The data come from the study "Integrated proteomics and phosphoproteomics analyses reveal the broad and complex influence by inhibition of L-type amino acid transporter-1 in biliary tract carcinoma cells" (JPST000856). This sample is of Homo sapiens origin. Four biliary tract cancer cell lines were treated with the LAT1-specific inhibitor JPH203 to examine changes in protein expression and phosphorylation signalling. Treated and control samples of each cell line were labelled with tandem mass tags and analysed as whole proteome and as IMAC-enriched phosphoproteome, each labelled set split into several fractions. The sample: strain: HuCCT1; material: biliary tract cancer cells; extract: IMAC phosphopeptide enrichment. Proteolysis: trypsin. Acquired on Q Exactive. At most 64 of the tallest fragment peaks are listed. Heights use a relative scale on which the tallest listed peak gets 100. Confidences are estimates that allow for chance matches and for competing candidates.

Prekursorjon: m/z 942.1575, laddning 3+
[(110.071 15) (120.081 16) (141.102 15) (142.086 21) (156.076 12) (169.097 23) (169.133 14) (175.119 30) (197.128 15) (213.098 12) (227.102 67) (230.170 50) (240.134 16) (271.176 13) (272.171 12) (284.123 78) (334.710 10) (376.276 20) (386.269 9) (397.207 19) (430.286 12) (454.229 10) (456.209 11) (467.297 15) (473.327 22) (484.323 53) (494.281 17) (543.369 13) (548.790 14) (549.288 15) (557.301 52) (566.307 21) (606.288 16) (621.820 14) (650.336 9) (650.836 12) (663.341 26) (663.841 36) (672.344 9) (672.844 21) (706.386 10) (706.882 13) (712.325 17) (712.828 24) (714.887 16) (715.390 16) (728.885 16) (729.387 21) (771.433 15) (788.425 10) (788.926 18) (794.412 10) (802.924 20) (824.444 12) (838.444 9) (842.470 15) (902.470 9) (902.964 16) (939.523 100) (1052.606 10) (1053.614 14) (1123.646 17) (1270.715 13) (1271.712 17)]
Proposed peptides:
1) [+229.1629]-RRGS[+79.9663]SGSVDETLFALPAASEPVIR (favoured, 75%)
2) [+229.1629]-RRGSSGS[+79.9663]VDETLFALPAASEPVIR (outside chance, 15%)
3) [+229.1629]-RRGSS[+79.9663]GSVDETLFALPAASEPVIR (outside chance, 5%)
The doubt is over which residue is modified.
Protein's organism: Homo sapiens
Peak annotations under the best match: 120.081 F immonium, 175.119 y1, 230.170 intact tag, 240.134 internal-PAA, 271.176 y2-17, 334.710 b4-98^2, 386.269 b1, 456.209 internal-PAASE, 467.297 y4-17, 484.323 y4, 557.301 b9-98^2, 606.288 b9^2, 621.820 b10-98^2, 672.344 b11-98^2, 712.325 b11-18^2, 712.828 b11-18^2+i, 728.885 b12-98^2, 729.387 b12-98^2+i, 771.433 y7, 842.470 y8, 939.523 y9, 1052.606 y10, 1123.646 y11, 1270.715 y12, 1271.712 y12+i